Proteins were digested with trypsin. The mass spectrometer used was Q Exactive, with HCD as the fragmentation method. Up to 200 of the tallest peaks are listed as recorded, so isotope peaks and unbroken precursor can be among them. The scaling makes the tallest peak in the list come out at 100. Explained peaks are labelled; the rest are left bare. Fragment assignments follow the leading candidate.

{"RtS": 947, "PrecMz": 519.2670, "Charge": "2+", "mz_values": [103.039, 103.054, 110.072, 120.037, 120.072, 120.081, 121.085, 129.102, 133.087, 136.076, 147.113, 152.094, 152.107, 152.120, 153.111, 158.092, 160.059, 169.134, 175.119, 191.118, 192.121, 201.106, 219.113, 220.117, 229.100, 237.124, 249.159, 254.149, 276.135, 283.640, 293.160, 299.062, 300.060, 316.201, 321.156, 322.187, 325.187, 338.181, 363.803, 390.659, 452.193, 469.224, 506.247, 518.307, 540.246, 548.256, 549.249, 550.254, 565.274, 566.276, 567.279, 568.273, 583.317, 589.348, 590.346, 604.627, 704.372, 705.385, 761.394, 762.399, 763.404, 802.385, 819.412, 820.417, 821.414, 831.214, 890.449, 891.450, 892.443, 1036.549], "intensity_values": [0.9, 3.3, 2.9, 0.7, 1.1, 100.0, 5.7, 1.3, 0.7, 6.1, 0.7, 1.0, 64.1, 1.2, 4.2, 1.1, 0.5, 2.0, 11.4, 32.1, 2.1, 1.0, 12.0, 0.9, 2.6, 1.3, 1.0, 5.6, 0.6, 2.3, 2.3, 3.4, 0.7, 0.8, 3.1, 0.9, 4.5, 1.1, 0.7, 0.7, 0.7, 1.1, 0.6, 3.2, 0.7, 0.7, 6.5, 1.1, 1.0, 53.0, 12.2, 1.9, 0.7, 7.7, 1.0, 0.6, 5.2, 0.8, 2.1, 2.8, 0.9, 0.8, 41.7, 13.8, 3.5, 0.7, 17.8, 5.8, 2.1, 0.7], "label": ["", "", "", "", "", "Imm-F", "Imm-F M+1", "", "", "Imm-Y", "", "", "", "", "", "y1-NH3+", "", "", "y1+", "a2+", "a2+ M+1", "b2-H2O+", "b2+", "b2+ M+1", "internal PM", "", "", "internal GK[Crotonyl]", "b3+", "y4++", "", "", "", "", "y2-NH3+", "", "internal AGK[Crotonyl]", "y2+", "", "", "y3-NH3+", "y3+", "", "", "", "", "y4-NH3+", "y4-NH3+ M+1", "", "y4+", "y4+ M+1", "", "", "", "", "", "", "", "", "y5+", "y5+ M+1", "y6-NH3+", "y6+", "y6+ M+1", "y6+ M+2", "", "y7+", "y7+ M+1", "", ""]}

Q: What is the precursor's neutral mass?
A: Multiplying (m/z − 1.00728) by 2 gives a neutral mass of 1036.519 Da.

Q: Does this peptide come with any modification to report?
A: Yes, specifically crotonylation on K4.

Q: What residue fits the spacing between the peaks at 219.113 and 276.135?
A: Difference 57.022, in line with glycine (G) (residue mass 57.021).

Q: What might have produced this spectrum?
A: {"FAGK[Crotonyl]PMYR": 0.99}

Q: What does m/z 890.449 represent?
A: Peak m/z 890.449 -> y7+: the last 7 residues (AGKPMYR), charge 1+.

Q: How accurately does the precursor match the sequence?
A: Error in ppm: +2.9 (calculated m/z 519.2655).

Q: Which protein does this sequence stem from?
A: PTS system fructose-specific EIIB'BC component (fruA, P20966), residues 175 to 182.

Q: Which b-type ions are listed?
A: b2 and b3.